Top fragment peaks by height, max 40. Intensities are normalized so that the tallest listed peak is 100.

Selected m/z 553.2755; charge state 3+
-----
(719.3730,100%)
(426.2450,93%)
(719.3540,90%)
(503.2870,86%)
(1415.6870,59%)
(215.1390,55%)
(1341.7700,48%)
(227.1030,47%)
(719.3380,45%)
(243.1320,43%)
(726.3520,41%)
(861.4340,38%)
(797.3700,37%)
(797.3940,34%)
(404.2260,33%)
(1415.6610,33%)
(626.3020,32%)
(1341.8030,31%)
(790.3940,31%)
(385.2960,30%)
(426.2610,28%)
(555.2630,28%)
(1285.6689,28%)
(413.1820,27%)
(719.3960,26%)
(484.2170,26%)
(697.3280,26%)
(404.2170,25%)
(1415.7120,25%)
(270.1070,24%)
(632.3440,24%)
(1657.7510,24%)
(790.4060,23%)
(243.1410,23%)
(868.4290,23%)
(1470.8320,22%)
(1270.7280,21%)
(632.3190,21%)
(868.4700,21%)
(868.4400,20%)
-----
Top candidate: LEPEWAAAASEVKEQ
Confidence: 0.99
Other possibilities: none close
Modified residues: none; Precursor mass error: +3.1 ppm; Share of listed intensity explained: 42%; Bond coverage: 8 of 14; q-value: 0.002; Protein match: Protein disulfide-isomerase A6 (PDIA6, Q15084); Residues: 196-210; Taxon: Homo sapiens; Measured neutral mass: 1656.805 Da; Residues the ladder does not order: L1-E2, P3-A6, K13-Q15
Fragment ions:
ion	m/z
y3	404.2170
y4	503.2870
y5	632.3190
y6	719.3540
y7	790.3940
y8	861.4340
y13	1415.6870
b2	243.1320
b6	726.3520
b7	797.3940
b8	868.4290
y4-H2O++	243.1410
a2	215.1390
int PEW	413.1820
int PEWAA	555.2630

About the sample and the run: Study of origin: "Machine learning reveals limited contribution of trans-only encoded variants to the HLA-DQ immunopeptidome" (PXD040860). Organism(s): Homo sapiens. Experimental condition: run type: fraction series; strain: IHW09090; material: HLA-homozygous B lymphoblastoid cells; medium: RPMI with 15% fetal bovine serum and sodium pyruvate; extract: HLA-DQ-bound peptides (SPVL3 antibody affinity eluate); fraction: RP-HPLC fraction 21. The peptides were measured without protease digestion. Instrument used: TripleTOF 5600.